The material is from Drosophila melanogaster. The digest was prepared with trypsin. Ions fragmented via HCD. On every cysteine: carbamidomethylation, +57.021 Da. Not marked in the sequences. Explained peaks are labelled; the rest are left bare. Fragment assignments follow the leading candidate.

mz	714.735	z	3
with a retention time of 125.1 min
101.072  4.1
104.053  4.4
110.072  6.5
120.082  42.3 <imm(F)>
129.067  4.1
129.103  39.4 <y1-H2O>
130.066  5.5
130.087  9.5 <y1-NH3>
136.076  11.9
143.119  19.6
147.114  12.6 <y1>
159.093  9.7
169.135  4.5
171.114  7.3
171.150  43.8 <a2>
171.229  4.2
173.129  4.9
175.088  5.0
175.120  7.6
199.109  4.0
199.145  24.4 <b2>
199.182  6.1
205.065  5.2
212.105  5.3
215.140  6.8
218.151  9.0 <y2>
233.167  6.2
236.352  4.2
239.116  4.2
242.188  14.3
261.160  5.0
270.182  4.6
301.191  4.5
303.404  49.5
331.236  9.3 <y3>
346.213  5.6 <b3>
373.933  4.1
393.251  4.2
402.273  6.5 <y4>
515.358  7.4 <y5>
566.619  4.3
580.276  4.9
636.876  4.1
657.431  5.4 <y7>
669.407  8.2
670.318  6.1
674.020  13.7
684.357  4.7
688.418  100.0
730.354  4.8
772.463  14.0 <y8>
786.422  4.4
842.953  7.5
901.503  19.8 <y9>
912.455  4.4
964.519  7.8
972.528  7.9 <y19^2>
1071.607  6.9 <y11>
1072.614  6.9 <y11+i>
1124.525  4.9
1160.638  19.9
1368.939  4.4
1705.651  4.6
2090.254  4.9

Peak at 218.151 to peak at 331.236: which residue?
The spacing of 113.085 matches leucine or isoleucine (L/I), whose residue mass is 113.084.

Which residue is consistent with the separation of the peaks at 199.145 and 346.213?
The gap equals 147.068 and corresponds to phenylalanine (F), which has a residue mass of 147.068.

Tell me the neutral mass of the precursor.
From (m/z − 1.00728) × 3 we get 2141.183 Da.

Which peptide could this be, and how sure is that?
1. VVFIKGPENSGLEDAALALAK (prob. 99%)

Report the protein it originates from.
TweedleK (TwdlK, Q9VBD7), residues 117 to 137.

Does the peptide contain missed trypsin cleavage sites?
1 missed, following K5.

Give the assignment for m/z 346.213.
At m/z 346.213 the ion is b3, which denotes the first 3 residues (VVF), charge 1+.

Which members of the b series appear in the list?
b2 and b3.